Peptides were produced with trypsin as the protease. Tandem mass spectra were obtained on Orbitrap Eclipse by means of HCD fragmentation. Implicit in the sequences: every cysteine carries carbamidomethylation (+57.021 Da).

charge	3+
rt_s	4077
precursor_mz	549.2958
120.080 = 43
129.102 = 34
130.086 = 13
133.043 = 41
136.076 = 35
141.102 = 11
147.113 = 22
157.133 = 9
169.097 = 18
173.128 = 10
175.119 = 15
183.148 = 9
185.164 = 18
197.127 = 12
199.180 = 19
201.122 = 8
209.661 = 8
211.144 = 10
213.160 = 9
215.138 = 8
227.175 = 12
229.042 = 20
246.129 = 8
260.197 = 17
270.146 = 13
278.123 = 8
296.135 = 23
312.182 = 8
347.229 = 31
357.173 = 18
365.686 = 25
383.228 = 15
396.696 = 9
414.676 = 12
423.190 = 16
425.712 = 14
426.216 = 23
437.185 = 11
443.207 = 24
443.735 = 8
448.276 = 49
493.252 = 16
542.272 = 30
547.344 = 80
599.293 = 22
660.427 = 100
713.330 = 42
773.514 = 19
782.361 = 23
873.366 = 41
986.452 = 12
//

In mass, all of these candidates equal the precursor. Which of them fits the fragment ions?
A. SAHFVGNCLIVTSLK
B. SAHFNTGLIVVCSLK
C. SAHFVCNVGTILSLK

A
Matches among the b and y ions: 16 for A, 5 for B and 6 for C.

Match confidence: secure
What each peak is:
mz,ion
120.080,F immonium
129.102,y1-H2O
130.086,y1-NH3
133.043,C(cam) immonium
147.113,y1
173.128,int VT-CO
185.164,int IV-CO
199.180,int LI-CO
201.122,int VT
213.160,int IV
227.175,int LI
260.197,y2
278.123,b3-H2O
296.135,b3
347.229,y3
357.173,b7++
437.185,b8++
443.207,b4
448.276,y4
542.272,b5
547.344,y5
599.293,b6
660.427,y6
713.330,b7
773.514,y7
873.366,b8
986.452,b9